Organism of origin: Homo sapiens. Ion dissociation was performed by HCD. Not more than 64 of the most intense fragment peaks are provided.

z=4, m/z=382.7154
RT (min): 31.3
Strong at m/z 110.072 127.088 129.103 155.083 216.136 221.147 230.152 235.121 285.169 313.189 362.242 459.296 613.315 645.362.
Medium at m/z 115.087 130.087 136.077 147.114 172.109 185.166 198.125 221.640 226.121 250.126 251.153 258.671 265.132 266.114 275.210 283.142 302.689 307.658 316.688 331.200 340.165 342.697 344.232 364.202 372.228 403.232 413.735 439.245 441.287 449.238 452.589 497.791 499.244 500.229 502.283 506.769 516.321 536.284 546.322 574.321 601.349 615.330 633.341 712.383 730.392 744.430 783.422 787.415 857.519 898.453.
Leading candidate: GPQGPPHLVADPSKK (0.99)
Error: +7.8 ppm | Protein match: Gastrin (GAST, P01350) | Species: Homo sapiens | Precursor neutral mass: 1526.832 Da
Ion assignments:
y_1 +K 147.114
y_2 +K 275.210
y_3 +S 362.242
y_4 +P 459.296
y_4(2+) 230.152
y_5 +D 574.321
y_6 +A 645.362
y_7 +V 744.430
y_8 +L 857.519
y_9(2+) +H 497.791
y_10(2+) +P 546.322
b_2 +GP 155.083
b_3 +Q 283.142
b_4 +G 340.165
y_1-18 129.103
y_1-17 130.087
y_3-18 344.232
y_4-18 441.287
y_4-18(2+) 221.147
y_4-17(2+) 221.640
y_7-17(2+) 364.202
b_3-18 265.132
b_3-17 266.114
a_2 127.088
int(PQ-28) 198.125
int(SK) 216.136
int(PQ) 226.121
int(PH) 235.121
int(HL) 251.153
int(PSK) 313.189
int(PHLVAD) 633.341
immonium H 110.072